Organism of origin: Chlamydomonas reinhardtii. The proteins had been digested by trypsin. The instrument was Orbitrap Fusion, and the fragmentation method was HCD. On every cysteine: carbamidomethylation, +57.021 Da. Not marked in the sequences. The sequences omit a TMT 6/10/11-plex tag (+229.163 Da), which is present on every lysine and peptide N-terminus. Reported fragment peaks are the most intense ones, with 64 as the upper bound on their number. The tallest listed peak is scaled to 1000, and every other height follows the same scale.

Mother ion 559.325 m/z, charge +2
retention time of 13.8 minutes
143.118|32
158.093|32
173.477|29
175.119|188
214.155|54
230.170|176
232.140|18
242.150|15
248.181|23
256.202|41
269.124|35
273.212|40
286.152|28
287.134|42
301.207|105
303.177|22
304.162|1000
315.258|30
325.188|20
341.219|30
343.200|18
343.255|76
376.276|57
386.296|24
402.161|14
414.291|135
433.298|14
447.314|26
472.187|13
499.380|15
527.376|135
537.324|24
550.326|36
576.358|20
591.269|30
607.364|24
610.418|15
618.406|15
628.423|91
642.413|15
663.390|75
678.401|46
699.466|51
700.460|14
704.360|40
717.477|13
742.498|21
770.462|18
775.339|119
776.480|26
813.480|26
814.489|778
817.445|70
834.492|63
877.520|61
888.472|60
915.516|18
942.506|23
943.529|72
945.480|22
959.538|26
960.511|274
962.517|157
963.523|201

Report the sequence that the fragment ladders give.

The precursor is at m/z 559.325, its charge is 2+, and its neutral mass is 1116.635 Da.

y fragments, read from the C-terminus, starting with one water and one proton (19.018):
y1 175.119: +156.101 = R
y2 304.162: +129.043 = E
y? 591.269: +287.107 = a gap consistent with T + W
y? 704.360: +113.091 = L/I
y? 817.445: +113.085 = L/I
Gap between the last y ion and the whole peptide (MH+): 300.20 = A with the terminal +229.16

b ions read from the N-terminal end; the starting point is a proton (1.007):
b1 301.207: +300.200 = A with the terminal +229.16
b2 414.291: +113.084 = L/I
b3 527.376: +113.085 = L/I
b4 628.423: +101.047 = T
b5 699.466: +71.043 = A
b6 814.489: +115.023 = D
b7 943.529: +129.040 = E
Remaining mass between the last b ion and MH+ - H2O: 156.10 = R

With a calculated mass of 1116.634 Da, ALITADER is the matched peptide. Telling L from I takes more than these masses.

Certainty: 99%
Explained peaks: 175.119 [y1+]; 304.162 [y2+]; 591.269 [y5+]; 704.360 [y6+]; 817.445 [y7+]; 301.207 [b1+]; 414.291 [b2+]; 527.376 [b3+]; 628.423 [b4+]; 699.466 [b5+]; 814.489 [b6+]; 943.529 [b7+]; 158.093 [y1-NH3+]; 286.152 [y2-H2O+]; 287.134 [y2-NH3+]; 402.161 [y3-NH3+]; 610.418 [b4-H2O+]; 273.212 [a1+]; 386.296 [a2+]; 499.380 [a3+]; 230.170 [whole tag]